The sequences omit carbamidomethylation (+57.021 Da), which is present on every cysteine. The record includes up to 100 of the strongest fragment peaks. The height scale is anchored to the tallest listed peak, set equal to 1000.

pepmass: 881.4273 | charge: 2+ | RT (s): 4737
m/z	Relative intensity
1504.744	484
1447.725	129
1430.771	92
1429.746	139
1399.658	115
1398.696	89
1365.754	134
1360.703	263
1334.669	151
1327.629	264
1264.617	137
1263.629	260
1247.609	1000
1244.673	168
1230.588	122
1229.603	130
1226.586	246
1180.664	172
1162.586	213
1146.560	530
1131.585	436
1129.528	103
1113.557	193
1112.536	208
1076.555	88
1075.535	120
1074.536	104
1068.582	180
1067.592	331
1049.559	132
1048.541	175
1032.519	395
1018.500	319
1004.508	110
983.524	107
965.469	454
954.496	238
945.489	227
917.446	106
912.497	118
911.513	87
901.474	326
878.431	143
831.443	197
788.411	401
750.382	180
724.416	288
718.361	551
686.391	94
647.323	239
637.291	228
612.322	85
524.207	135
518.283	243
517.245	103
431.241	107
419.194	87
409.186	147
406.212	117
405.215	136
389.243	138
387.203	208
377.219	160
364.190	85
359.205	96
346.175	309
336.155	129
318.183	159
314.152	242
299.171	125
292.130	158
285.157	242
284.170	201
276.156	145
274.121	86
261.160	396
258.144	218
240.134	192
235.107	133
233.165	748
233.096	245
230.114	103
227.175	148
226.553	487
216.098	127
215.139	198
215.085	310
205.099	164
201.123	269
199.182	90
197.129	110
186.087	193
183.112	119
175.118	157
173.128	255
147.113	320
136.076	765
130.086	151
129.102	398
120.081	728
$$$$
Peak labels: {"175.118": "y1", "409.186": "y3", "524.207": "y4", "637.291": "y5", "750.382": "y6", "878.431": "y7", "965.469": "y8", "1112.536": "y9", "1226.586": "y10", "1327.629": "y11", "201.123": "b2", "364.190": "b3", "901.474": "y8-CH4SO", "1048.541": "y9-CH4SO", "1162.586": "y10-CH4SO", "1263.629": "y11-CH4SO", "1334.669": "y12-CH4SO", "183.112": "b2-H2O", "346.175": "b3-H2O", "173.128": "a2", "336.155": "int. TYA", "120.081": "imm. F", "136.076": "imm. Y"}
Ranked matches:
1) VTYATNFSQILDM(ox)SR, 99%
Modifications: oxidation on M13
Chemical formula: C76H120N20O26S
Precursor mass error: -0.2 ppm
Intensity explained: 27%
Protein match: Flagellar hook protein FlgE (Ferpe_0033, H9U9K2)
Organism: Fervidobacterium pennivorans

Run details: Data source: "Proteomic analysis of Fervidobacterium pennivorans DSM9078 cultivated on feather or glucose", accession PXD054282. Biological source: Fervidobacterium pennivorans DSM 9078. Sample details: strain: DSM 9078; genome: CP003260. Digest: trypsin. The mass spectrometer used for acquisition was Orbitrap Exploris 480.